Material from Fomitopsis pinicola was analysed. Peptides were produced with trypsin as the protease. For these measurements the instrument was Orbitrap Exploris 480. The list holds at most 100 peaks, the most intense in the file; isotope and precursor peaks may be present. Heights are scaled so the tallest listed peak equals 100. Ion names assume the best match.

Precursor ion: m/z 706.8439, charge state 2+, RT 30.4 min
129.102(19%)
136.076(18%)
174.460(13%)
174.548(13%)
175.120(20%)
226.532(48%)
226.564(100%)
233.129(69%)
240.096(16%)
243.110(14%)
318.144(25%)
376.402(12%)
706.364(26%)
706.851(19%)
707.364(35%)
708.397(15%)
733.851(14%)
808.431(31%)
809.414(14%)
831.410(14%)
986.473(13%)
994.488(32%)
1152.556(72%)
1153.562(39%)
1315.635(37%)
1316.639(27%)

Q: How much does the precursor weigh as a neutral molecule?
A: Taking the proton mass 1.00728 off the m/z and then multiplying by 2 gives 1411.673 Da.

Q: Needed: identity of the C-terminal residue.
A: Arginine, written R.

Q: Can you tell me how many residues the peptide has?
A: Residues: 13.

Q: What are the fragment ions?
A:
m/z 1152.56: y11
m/z 233.13: a2
m/z 1153.56: y11 isotope
m/z 1315.64: y12
m/z 994.49: y9
m/z 808.43: y7
m/z 1316.64: y12 isotope
m/z 318.14: b3
m/z 175.12: y1
m/z 136.08: immonium Y
m/z 243.11: b2-H2O

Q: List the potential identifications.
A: PYGTGEAAYQTVR (firm, 99%)